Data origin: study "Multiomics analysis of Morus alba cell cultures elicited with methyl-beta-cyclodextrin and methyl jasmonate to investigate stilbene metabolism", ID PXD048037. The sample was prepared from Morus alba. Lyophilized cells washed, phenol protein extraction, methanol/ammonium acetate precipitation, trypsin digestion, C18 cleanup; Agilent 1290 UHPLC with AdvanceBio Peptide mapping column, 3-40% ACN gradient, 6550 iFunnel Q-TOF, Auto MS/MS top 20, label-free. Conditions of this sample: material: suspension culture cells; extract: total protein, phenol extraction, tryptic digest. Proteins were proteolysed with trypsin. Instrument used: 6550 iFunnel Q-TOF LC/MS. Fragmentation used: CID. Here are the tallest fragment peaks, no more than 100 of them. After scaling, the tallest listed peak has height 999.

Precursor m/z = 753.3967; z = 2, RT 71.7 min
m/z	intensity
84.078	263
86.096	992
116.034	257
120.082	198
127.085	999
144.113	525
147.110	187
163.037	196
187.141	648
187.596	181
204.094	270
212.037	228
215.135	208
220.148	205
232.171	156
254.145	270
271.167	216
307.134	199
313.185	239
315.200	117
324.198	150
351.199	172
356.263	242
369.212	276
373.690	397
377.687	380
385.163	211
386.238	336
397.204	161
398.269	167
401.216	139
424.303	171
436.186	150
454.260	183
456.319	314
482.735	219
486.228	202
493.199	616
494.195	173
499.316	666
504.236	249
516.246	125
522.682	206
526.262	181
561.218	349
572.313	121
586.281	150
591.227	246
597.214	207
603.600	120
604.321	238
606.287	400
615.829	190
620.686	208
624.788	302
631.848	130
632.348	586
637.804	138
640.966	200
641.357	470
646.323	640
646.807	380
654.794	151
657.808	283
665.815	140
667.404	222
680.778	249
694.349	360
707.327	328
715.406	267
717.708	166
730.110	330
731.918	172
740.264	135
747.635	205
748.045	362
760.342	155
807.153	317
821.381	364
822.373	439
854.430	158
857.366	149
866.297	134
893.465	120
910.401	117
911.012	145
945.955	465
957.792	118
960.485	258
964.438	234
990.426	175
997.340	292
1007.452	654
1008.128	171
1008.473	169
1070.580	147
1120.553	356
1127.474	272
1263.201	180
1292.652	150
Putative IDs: no reliable match
Precursor neutral mass: 1504.779 Da